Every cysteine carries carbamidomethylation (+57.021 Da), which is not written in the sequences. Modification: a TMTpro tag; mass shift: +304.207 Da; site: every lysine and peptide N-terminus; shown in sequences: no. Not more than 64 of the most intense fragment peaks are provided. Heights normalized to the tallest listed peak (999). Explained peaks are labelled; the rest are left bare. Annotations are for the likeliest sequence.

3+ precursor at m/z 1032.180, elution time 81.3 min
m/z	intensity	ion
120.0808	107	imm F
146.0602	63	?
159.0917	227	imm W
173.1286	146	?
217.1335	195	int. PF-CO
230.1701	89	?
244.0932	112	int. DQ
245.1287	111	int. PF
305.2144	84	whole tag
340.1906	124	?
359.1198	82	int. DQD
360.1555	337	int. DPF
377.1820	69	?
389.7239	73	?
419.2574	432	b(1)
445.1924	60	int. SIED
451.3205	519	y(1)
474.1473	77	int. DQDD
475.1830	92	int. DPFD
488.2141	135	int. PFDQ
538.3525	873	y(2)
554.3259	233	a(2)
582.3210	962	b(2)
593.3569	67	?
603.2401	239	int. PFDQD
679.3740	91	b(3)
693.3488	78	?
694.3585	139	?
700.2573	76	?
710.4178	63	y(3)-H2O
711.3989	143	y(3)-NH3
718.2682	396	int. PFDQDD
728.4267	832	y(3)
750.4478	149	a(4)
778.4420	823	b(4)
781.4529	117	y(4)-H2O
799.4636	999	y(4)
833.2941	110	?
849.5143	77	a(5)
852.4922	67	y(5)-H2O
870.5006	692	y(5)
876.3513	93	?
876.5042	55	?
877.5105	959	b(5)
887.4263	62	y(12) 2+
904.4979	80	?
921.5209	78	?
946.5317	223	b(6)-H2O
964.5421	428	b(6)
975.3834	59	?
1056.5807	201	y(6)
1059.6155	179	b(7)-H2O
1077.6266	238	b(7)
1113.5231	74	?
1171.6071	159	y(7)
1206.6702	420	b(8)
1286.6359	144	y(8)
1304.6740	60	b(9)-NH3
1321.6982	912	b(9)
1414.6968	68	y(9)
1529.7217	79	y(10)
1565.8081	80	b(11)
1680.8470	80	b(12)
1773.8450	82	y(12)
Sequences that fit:
  NYPVVSIEDPFDQDDWAAW[+3.9949]SK	highly likely, 90%
Calculated mass: 3093.5217 Da | Explained intensity: 90% | Bonds covered: 19 of 20 | Protein match: Gamma-enolase (Eno2, P17183) | Species: Mus musculus

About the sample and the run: Sample: Mus musculus. The proteins had been digested by trypsin. Fragmented by HCD.